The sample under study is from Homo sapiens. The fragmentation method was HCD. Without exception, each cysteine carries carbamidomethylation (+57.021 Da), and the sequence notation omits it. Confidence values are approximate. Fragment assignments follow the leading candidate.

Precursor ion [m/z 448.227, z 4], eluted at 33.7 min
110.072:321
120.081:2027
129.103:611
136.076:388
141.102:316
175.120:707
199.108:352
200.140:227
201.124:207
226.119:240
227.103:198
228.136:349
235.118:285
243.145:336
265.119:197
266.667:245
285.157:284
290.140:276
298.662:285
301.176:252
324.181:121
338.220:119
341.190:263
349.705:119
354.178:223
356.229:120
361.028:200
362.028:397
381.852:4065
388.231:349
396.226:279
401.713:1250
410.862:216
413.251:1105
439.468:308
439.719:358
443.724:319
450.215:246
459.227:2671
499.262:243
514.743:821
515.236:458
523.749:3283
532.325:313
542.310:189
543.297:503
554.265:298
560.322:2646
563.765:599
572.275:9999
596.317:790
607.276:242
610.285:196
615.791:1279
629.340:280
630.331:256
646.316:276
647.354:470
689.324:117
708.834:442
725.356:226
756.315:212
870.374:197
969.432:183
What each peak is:
572.275,y9++
381.852,y9+++
523.749,y8++
459.227,y7++
560.322,b5
120.081,Imm-F
615.791,y10++
401.713,y6++
413.251,b4
514.743,y8-H2O++
175.120,y1
563.765,y9-NH3++
543.297,b5-NH3
647.354,b6
515.236,y8-NH3++
708.834,y12-H2O++
199.108,PE-CO internal
228.136,NL internal
388.231,y3
243.145,b2
443.724,parent-H2O++++
532.325,a5
285.157,NLG internal
629.340,b6-H2O
396.226,b4-NH3
646.316,y5
630.331,b6-NH3
450.215,y7-H2O++
499.262,y4-H2O
607.276,y10-NH3++
226.119,b2-NH3
200.140,NL-CO internal
410.862,y10+++
756.315,PEDREE internal
227.103,PE internal
542.310,b5-H2O
324.181,b6++
356.229,b3
338.220,b3-H2O
689.324,y11++
Proposed peptide: KNLGFSPEDREENVR (prob. 99%)
PTMs: none
Chemical formula: C75H120N24O27
Source protein: Bifunctional 3'-phosphoadenosine 5'-phosphosulfate synthase 1 (PAPSS1, O43252)
Position in protein: 97-111
Precursor neutral mass: 1788.879 Da